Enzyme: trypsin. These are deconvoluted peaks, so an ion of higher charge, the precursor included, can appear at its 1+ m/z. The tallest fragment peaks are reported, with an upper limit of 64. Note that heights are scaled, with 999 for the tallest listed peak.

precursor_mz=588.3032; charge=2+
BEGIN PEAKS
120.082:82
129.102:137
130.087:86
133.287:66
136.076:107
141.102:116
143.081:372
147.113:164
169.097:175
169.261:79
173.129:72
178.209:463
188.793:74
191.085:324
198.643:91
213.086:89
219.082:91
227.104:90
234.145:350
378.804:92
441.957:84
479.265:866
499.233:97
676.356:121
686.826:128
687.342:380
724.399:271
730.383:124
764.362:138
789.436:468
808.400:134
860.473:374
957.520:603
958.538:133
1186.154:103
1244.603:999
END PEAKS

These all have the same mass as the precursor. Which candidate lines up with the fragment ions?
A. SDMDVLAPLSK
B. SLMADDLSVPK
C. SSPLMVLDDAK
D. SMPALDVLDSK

Best fit: D
The number of matched b and y ions is 2 for A, 1 for B, 1 for C and 8 for D.

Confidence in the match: secure
What each peak is:
129.102 y1-H2O
130.087 y1-NH3
141.102 int(PA-CO)
147.113 y1
169.097 int(PA)
191.085 a2
219.082 b2
234.145 y2
479.265 y9 2+
676.356 y6
789.436 y7
860.473 y8
957.520 y9